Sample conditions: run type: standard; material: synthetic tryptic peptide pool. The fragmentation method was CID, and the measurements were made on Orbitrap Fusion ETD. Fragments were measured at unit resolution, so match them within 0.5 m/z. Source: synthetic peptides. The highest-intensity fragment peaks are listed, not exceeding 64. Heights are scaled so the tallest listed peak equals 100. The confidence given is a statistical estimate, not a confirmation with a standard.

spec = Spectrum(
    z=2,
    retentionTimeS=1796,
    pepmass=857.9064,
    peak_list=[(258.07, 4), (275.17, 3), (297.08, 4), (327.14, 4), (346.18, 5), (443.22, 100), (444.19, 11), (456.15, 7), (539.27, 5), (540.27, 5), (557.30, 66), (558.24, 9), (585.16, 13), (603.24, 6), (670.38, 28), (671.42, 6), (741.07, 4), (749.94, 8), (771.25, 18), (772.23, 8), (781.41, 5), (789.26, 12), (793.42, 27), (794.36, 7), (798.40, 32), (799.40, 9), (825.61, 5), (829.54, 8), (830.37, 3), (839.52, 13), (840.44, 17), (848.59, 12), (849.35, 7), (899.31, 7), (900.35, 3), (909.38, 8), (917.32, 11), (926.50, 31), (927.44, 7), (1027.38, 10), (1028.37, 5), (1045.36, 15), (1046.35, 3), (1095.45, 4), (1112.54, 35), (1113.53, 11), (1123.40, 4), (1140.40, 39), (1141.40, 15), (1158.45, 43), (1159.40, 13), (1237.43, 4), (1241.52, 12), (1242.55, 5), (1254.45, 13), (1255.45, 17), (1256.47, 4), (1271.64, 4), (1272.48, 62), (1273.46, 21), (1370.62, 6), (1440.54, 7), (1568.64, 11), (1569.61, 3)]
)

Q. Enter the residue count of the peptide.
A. 14 residues in total.

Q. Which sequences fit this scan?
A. ESQEEWQQLNPAQK
Certainty: firm

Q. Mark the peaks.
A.
y2-NH3	258.07
y2	275.17
b3-H2O	327.14
y3	346.18
y4	443.22
y4+i	444.19
b4-H2O	456.15
y5-H2O	539.27
y5-NH3	540.27
y5	557.30
y5+i	558.24
b5-H2O	585.16
b5	603.24
y6	670.38
y6+i	671.42
y12(2+)	749.94
b6-H2O	771.25
y7-NH3	781.41
b6	789.26
y13(2+)	793.42
y7	798.40
y7+i	799.40
b7-H2O	899.31
y8-NH3	909.38
b7	917.32
y8	926.50
y8+i	927.44
b8-H2O	1027.38
b8	1045.36
b8+i	1046.35
y9-NH3	1095.45
y9	1112.54
y9+i	1113.53
b9-H2O	1140.40
b9	1158.45
b9+i	1159.40
y10	1241.52
y10+i	1242.55
b10-H2O	1254.45
b10-NH3	1255.45
b10-NH3+i	1256.47
b10	1272.48
b10+i	1273.46
y11	1370.62
b12	1440.54
b13	1568.64
b13+i	1569.61

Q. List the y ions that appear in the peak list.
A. y2, y3, y4, y5, y6, y7, y8, y9, y10, y11, y12 and y13.

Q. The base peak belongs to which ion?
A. Identity of m/z 443.22: y4 - the last 4 residues (PAQK), charge 1+.